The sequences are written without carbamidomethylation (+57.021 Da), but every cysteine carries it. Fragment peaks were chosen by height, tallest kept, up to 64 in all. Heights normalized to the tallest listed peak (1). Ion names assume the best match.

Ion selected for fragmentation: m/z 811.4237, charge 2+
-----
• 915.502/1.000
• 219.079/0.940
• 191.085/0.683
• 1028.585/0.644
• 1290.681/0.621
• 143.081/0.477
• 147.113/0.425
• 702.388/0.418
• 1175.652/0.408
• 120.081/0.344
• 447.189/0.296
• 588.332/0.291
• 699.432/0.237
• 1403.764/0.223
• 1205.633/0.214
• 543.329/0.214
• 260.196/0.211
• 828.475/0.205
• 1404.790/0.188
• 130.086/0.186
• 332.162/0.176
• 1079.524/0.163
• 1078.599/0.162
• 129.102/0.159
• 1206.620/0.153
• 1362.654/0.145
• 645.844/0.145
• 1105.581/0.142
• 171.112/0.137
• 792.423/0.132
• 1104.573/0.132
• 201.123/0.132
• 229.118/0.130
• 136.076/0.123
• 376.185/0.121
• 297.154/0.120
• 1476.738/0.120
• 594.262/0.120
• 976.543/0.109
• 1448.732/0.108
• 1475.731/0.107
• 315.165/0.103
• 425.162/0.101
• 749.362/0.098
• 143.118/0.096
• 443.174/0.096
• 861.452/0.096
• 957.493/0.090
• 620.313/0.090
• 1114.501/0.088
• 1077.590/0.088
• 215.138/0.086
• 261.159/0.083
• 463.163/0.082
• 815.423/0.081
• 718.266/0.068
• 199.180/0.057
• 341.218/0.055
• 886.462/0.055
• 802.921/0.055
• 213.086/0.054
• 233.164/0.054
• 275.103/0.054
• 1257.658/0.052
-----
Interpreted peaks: y1 +K = 147.113; y2 +I = 260.196; y4 +PW = 543.329; y5 +R = 699.432; y6 +E = 828.475; y7 +S = 915.502; y8 +L = 1028.585; y9 +F = 1175.652; y9^2+ = 588.332; y10 +D = 1290.681; y10^2+ = 645.844; y11 +L = 1403.764; y11^2+ = 702.388; b2 +SM = 219.079; b3 +L = 332.162; b4 +D = 447.189; b5 +F = 594.262; b9 = 1079.524; b11 +PW = 1362.654; b12 +I = 1475.731; y1-H2O = 129.102; y1-NH3 = 130.086; a2 = 191.085; LS internal = 201.123; LD internal = 229.118; FL-CO internal = 233.164; FL internal = 261.159; LDF internal = 376.185; immonium F = 120.081; b12 iso1 = 1476.738
Assignment: SMLDFLSERPWIK
Probability: 99%
Modified residues: none; Molecular formula: C75H116N18O20S; Precursor mass error: -0.3 ppm; From protein: Adipocyte plasma membrane-associated protein (APMAP, Q9HDC9); Protein positions: 330-342; Observed mass: 1620.833 Da

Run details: The sample was sourced from Homo sapiens. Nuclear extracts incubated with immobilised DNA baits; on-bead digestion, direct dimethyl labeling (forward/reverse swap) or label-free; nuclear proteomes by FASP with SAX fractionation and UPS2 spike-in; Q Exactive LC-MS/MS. Fragmentation mode: HCD.